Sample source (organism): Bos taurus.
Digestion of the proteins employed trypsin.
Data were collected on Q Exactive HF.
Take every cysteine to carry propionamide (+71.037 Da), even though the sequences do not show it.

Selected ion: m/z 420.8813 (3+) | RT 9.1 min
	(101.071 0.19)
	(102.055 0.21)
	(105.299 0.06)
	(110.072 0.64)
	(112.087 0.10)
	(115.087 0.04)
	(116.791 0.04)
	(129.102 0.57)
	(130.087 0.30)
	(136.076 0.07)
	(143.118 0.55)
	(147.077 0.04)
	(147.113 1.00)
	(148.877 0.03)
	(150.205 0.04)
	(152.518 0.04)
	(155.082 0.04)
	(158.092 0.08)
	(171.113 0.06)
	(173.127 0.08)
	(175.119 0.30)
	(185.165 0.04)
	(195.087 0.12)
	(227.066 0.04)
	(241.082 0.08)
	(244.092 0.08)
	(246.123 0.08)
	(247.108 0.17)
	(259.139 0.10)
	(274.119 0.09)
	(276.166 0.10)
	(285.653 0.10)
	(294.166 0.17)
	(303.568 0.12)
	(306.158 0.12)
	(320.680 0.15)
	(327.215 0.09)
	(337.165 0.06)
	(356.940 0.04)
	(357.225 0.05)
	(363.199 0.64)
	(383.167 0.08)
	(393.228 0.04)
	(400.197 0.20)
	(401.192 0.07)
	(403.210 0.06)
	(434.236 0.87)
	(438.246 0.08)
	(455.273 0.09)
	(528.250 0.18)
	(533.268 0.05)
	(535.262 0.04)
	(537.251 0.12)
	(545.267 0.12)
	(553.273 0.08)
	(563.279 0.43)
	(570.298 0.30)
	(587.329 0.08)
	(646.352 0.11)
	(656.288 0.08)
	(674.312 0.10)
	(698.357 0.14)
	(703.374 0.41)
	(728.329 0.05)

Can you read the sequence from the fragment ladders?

Precursor m/z 420.8813, charge 3+, neutral mass 1259.622 Da.

We read the y series from the C-terminus, starting from water plus a proton (19.018):
y1 175.119: +156.101 = R
y2 276.166: +101.047 = T
y3 363.199: +87.033 = S
y4 434.236: +71.037 = A
y5 563.279: +129.043 = E
From the last y ion to the whole peptide (MH+): 697.35 = residues not identified by this step

Here is the b series, read from the N-terminus and starting from a proton (1.007):
b2 171.113: +170.106 = a gap that could be A + V, or G + L/I
b3 327.215: +156.102 = R
b4 455.273: +128.058 = Q
b5 570.298: +115.025 = D
b6 698.357: +128.059 = Q

Combined: <gap 170.106>RQDQEASTR. These steps give only the mass of each gap.

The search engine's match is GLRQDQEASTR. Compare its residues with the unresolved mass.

GL accounts for the 170.106 gap (calc. 170.106).
Its calculated mass is 1259.622 Da, and the precursor gives 1259.622.

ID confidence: 99%
Ions assigned: y1 +R = 175.119 | y2 +T = 276.166 | y3 +S = 363.199 | y4 +A = 434.236 | y5 +E = 563.279 | b2 +GL = 171.113 | b3 +R = 327.215 | b4 +Q = 455.273 | b5 +D = 570.298 | b5^2+ = 285.653 | b6 +Q = 698.357 | y1-17 = 158.092 | y2-17 = 259.139 | y5-18 = 545.267 | y6-17 = 674.312 | y6-18^2+ = 337.165 | y9-17^2+ = 537.251 | b4-17 = 438.246 | b5-17 = 553.273 | a2 = 143.118 | internal-QD = 244.092 | internal-RQD = 400.197 | internal-RQDQ = 528.250 | immonium Q = 101.071 | immonium E = 102.055 | immonium R-17 = 112.087